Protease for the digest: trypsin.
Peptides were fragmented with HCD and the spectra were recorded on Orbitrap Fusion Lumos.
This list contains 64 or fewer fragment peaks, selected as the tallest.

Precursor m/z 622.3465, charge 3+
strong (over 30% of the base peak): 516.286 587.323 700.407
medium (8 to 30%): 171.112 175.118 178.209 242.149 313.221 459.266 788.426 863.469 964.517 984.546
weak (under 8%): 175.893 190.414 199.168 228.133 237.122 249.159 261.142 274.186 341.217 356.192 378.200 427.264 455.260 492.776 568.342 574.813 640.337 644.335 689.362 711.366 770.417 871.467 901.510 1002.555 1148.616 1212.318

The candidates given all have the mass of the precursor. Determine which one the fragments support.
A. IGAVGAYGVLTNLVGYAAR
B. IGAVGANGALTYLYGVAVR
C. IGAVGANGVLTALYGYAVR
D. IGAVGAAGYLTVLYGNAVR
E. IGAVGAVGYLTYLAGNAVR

Chosen: E (IGAVGAVGYLTYLAGNAVR). Looking at matched b and y ions, we get 10 for A, 7 for B, 6 for C, 7 for D and 15 for E.

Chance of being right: 99%
Peak assignments: 587.323: y6, 516.286: y5, 700.407: y7, 863.469: y8, 984.546: b11-H2O, 964.517: y9, 242.149: b3, 459.266: y4, 788.426: b9, 313.221: a4, 171.112: b2, 175.118: y1, 770.417: b9-H2O, 274.186: y2, 901.510: b10, 568.342: b7, 1002.555: b11, 378.200: internal-YLT, 228.133: internal-GAV, 640.337: y12-H2O++, 341.217: b4, 356.192: internal-LAGN